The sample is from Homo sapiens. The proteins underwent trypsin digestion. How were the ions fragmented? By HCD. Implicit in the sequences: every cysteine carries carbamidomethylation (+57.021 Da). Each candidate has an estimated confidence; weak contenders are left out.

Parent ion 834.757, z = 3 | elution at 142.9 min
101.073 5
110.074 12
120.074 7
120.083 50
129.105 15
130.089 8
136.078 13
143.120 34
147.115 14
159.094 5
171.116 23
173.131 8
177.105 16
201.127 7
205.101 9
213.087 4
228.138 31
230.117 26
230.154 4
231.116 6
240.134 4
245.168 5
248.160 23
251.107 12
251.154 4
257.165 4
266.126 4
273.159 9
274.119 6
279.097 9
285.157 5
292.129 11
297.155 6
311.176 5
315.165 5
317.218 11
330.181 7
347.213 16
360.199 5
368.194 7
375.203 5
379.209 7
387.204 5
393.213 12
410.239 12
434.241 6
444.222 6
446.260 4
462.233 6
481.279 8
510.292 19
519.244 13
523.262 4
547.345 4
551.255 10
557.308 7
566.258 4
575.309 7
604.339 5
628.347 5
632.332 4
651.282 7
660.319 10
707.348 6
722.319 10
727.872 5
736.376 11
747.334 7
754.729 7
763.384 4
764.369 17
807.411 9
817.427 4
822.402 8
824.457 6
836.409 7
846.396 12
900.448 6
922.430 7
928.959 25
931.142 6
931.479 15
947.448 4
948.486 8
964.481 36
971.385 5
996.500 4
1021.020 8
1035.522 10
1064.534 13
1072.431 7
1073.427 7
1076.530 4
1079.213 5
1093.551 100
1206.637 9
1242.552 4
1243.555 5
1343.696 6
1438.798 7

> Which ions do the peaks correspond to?
| m/z | ion |
|---|---|
| 147.115 | y1 |
| 248.160 | y2 |
| 510.292 | y4 |
| 824.457 | y7 |
| 996.500 | y9 |
| 1093.551 | y10 |
| 1206.637 | y11 |
| 1343.696 | y12 |
| 736.376 | y13^2 |
| 822.402 | y15^2 |
| 900.448 | y17^2 |
| 928.959 | y18^2 |
| 964.481 | y19^2 |
| 1021.020 | y20^2 |
| 1064.534 | y21^2 |
| 171.116 | b2 |
| 228.138 | b3 |
| 375.203 | b4 |
| 462.233 | b5 |
| 130.089 | y1-NH3 |
| 230.154 | y2-H2O |
| 1076.530 | y10-NH3 |
| 727.872 | y13-NH3^2 |
| 444.222 | b5-H2O |
| 557.308 | b6-H2O |
| 628.347 | b7-H2O |
| 143.120 | a2 |
| 434.241 | a5 |
| 266.126 | int QH |
| 274.119 | int GFS-H2O |
| 285.157 | int AGGV |
| 292.129 | int GFS |
| 297.155 | int NSI-H2O |
| 315.165 | int NSI |
| 379.209 | int QHI |
| 110.074 | immonium H |
| 120.083 | immonium F |
| 136.078 | immonium Y |

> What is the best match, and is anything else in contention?
GLGFSIAGGVGN[Deamidated]QHIPGDNSIYVTK, 0.90 / GLGFSIAGGVGNQ[Deamidated]HIPGDNSIYVTK, 0.05

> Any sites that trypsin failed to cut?
No site was missed.

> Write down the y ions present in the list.
y1, y2, y4, y7, y9, y10, y11, y12, y13, y15, y17, y18, y19, y20 and y21.

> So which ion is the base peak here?
m/z 1093.551, ion y10, the last 10 residues (PGDNSIYVTK), charge 1+.